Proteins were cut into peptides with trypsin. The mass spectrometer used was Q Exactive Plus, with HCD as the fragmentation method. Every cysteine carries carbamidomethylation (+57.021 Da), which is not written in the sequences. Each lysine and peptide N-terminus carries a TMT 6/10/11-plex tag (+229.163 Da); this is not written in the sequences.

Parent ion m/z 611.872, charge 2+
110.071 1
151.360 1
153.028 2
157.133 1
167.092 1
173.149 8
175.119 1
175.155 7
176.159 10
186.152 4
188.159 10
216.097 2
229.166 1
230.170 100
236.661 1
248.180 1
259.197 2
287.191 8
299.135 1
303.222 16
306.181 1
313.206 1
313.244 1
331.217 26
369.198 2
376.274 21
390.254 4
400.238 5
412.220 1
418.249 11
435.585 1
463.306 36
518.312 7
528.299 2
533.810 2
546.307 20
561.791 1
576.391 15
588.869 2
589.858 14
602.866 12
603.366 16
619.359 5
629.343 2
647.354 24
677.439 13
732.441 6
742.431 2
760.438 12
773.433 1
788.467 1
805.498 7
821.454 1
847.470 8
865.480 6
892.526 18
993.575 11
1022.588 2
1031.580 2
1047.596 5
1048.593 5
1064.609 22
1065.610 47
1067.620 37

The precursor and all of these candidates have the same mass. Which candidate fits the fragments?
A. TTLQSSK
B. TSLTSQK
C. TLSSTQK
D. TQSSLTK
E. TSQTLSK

E, peptide TSQTLSK. Count of matched b and y ions: 6 for A, 6 for B, 4 for C, 6 for D and 12 for E.

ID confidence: 0.99
Assigned peaks: 216.097 int SQ, 230.170 tag ion, 303.222 a1, 331.217 b1, 376.274 y1, 390.254 a2, 400.238 b2-H2O, 418.249 b2, 463.306 y2, 518.312 a3, 528.299 b3-H2O, 546.307 b3, 576.391 y3, 602.866 precursor-H2O++, 603.366 precursor-H2O++ M+1, 619.359 a4, 629.343 b4-H2O, 647.354 b4, 677.439 y4, 732.441 a5, 742.431 b5-H2O, 760.438 b5, 788.467 y5-NH3, 805.498 y5, 847.470 b6, 892.526 y6